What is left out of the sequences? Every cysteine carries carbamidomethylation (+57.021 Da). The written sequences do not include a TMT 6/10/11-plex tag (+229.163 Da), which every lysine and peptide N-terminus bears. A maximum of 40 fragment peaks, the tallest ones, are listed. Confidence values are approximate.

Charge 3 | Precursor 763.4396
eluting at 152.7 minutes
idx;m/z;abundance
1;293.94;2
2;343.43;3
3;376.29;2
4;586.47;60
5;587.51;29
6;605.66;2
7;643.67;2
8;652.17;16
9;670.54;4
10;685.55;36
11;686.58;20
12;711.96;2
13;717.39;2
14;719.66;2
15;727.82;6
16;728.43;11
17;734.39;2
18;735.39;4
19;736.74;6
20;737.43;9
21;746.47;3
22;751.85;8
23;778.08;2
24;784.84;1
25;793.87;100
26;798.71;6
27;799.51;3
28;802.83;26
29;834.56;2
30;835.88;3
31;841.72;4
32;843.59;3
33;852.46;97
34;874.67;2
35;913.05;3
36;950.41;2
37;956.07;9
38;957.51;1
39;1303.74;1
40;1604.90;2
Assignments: 376.29 y1 +K, 586.47 y3 +PI, 685.55 y4 +V, 798.71 y5 +I, 835.88 y13++, 746.47 b4, 874.67 b5 +Q, 652.17 b9++, 802.83 b12++ +STI, 728.43 b4-H2O, 793.87 b12-H2O++, 686.58 y4 M+1
Leading candidate: LQFQQNNAESTIVPIK
P(correct): 0.99
Elemental formula: C97[13C]8H172N24[15N]2O30 | Mass error: +1.2 ppm | Explained intensity: 57% | Source protein: Low-density lipoprotein receptor class A domain-containing protein 4 (LDLRAD4, O15165) | Residues: 281-296 | Protein's organism: Homo sapiens

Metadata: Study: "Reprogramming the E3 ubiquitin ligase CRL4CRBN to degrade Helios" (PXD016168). Species of origin: Homo sapiens. Conditions of this sample: run type: fraction series; strain: Jurkat; material: cells; health: T-cell acute lymphoblastic leukemia cell line; time: 4 hours; tmt channels: vehicle (DMSO) x3, ALV1 1 µM, ALV2 1 µM; fraction: 16. Proteins were cut into peptides with trypsin. Setup: Orbitrap Fusion Lumos, CID. Expect fragment mass errors of up to 0.5 m/z.